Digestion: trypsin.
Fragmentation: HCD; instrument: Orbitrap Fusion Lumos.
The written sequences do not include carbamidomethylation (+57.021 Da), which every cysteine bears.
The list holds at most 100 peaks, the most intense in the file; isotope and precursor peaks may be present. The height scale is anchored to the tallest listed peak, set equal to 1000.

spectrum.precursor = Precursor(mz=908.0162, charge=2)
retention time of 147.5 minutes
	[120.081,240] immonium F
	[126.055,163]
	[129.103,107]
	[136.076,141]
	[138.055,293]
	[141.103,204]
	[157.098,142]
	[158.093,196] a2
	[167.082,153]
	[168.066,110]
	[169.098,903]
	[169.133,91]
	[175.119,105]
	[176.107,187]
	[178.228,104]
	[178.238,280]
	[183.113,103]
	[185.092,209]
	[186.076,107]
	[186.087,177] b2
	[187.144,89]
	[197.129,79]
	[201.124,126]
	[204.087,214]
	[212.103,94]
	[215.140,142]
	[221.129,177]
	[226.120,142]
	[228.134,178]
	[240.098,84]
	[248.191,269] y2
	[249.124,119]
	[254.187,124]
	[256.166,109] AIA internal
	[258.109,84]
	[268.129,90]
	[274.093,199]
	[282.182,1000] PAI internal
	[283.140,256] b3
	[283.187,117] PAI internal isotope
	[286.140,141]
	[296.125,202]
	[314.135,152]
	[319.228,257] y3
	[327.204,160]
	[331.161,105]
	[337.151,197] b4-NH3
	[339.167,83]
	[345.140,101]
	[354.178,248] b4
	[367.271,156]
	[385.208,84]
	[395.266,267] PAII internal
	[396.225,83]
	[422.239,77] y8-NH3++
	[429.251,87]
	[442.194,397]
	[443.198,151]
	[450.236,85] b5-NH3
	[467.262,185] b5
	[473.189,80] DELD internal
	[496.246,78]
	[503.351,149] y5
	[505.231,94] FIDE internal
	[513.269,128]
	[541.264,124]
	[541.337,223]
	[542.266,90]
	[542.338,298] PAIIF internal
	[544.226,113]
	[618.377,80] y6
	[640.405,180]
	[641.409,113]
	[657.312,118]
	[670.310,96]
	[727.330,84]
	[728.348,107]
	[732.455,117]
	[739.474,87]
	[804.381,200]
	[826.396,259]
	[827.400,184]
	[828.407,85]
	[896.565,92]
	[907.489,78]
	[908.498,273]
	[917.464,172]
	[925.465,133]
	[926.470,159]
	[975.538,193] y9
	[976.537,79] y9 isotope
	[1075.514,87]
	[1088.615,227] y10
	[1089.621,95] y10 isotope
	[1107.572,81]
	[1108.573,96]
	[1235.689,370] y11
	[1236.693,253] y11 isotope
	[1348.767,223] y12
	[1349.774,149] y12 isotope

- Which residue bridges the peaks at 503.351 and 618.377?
  The residue matching the gap of 115.026 is aspartate (D), residue mass 115.027.

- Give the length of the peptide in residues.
  It contains 17 residues.

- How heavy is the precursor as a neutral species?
  It comes to 1814.018 Da, via (m/z − 1.00728) × 2.

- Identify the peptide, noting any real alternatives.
  NAPAIIFIDELDAIAPK(+4.03)
How sure: 0.99
Alternatives: n/a

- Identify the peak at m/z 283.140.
  m/z 283.140 is due to b3, that is, the first 3 residues (NAP), charge 1+.